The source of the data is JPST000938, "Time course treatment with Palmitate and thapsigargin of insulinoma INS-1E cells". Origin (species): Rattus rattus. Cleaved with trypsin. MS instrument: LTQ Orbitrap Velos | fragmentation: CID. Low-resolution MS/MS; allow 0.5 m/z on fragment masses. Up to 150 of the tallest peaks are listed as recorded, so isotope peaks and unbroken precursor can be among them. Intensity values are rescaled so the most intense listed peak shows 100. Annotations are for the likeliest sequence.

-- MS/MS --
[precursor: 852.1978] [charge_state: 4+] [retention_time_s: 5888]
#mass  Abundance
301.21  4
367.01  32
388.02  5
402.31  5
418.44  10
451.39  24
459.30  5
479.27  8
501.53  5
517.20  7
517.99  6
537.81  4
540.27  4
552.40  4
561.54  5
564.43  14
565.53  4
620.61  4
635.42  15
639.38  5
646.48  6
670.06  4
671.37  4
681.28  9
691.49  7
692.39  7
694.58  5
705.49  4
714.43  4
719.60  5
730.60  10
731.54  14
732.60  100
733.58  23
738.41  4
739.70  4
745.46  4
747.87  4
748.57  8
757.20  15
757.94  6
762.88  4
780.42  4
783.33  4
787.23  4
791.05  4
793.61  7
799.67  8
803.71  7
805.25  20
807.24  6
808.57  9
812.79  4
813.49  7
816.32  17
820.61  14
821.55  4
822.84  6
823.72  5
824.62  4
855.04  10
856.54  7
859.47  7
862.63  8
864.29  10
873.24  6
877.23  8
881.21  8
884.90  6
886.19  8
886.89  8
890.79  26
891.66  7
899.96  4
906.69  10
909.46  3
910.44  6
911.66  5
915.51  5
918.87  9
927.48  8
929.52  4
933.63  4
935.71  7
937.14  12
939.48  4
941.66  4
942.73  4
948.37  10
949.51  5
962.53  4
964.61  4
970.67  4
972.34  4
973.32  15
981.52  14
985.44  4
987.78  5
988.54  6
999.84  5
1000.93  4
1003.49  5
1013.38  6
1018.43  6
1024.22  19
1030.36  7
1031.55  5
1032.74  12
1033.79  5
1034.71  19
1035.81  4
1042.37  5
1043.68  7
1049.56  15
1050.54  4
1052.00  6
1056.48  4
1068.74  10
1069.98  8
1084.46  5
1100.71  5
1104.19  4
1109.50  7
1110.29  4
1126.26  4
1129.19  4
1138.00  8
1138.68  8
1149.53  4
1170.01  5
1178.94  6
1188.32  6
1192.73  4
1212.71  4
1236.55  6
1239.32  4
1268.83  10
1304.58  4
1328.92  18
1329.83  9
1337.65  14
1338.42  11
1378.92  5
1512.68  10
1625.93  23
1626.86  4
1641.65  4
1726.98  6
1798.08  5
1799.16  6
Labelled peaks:
451.39	y1+ +K[+304.2054]
564.43	y2+ +L
635.42	y3+ +A
732.60	y4+ +P
367.01	y4++
1032.74	y7+ +NDA
731.54	y12++
805.25	y13++ +M[+15.9949]
418.44	b1+ +[+304.2054]-I
646.48	b3+ +VE
793.61	b4+ +F
906.69	b5+ +L
1034.71	b6+ +Q
1268.83	b8+ +SF
757.20	b10++ +DE
1625.93	b11+ +I
1726.98	b12+ +T
1798.08	b13+ +A
973.32	b14++ +M[+15.9949]
1138.00	b18++
1337.65	b22++
1328.92	b22-H2O++
890.79	b13-H2O++ or y15++
565.53	y2+ M+1
733.58	y4+ M+1
1033.79	y7+ M+1
1035.81	b6+ M+1
1626.86	b11+ M+1
1799.16	b13+ M+1
Proposed peptide: [+304.2054]-IVEFLQSFDEITAM[+15.9949]TGDGVNDAPALK[+304.2054] [confident]
Molecular formula: C137[13C]14H241N35[15N]2O49S
Monoisotopic mass: 3404.7635 Da
Mass error: -0.4 ppm
Share of listed intensity explained: 39%
Bond coverage: 17 of 25
Neutral mass: 3404.762 Da
Order not fixed by the main ion series: V2-E3, S7-F8, D9-E10, T15-G18, N20-A22